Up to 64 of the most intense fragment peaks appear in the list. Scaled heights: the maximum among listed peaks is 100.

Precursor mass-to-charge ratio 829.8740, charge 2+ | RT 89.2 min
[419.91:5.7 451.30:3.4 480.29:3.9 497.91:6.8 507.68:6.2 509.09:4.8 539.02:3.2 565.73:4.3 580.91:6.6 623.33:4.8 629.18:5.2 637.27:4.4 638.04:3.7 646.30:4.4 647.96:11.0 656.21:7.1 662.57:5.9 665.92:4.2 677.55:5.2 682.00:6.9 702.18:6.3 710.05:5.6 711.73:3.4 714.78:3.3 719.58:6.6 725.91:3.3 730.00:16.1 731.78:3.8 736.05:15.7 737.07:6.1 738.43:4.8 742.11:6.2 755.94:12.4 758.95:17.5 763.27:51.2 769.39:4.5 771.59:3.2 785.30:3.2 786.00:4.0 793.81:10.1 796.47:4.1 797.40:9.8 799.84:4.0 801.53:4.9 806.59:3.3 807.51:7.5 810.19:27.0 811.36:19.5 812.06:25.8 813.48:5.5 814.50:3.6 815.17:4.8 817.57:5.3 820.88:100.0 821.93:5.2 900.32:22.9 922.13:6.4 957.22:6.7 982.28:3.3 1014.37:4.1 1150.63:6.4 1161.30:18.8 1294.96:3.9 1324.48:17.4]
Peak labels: p-H2O++ (820.88), b7 (900.32), b10 (1161.30), y7 (758.95), b11 (1324.48), y4 (497.91), b8 (957.22), y8 (922.13), y6 (702.18), y7-NH3 (742.11), b2 (509.09), b4 (623.33), b9 (1014.37)
Candidates, best first:
1) [+304.2071]-GFGGGGYGGFYNSD | 99%
Modifications: a TMTpro tag on the N-terminus
Backbone bonds with an ion: 8 of 13
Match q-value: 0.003
Measured neutral mass: 1657.733 Da
Peptide ends: one end was not made by the enzyme

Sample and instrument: The specimen is from Homo sapiens. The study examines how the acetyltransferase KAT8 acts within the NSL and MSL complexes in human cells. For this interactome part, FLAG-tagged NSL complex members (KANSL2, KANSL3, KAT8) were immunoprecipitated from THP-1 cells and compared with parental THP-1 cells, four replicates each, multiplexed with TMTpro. Conditions of this sample: strain: THP-1; material: cells, anti-FLAG immunoprecipitate; treatment: anti-FLAG pull-down; mixed bait: parental, FLAG-KANSL2, FLAG-KANSL3, FLAG-KAT8. Digested with trypsin. Note that the data were acquired on Orbitrap Fusion Lumos with CID fragmentation. Fragment tolerance: 0.5 m/z.